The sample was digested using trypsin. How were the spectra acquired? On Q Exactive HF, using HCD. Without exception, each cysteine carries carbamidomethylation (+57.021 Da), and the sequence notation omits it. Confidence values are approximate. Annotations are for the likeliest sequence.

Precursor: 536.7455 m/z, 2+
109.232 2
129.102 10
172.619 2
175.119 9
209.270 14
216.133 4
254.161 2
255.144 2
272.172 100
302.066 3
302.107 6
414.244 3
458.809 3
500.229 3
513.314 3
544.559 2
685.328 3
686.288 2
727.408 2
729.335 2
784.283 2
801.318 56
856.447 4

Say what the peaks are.
y2+ (272.17) | b7+ (801.32) | y1+ (175.12) | b4+ (500.23) | y2-H2O+ (254.16) | b6+ (686.29) | y2-NH3+ (255.14)

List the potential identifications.
RMPDADDPR - very high, 99%

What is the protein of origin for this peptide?
Conjugal transfer protein (BSQ50_12300, A0A3Q8CDR4, Liquorilactobacillus nagelii), residues 69 to 77 (shared; other genes: 1).

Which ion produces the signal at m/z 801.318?
At m/z 801.318: b7+, corresponding to the first 7 residues (RMPDADD), charge 1+.

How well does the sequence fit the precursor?
theoretical_mz=536.7456; error=-0.3 ppm.

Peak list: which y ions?
y1 and y2.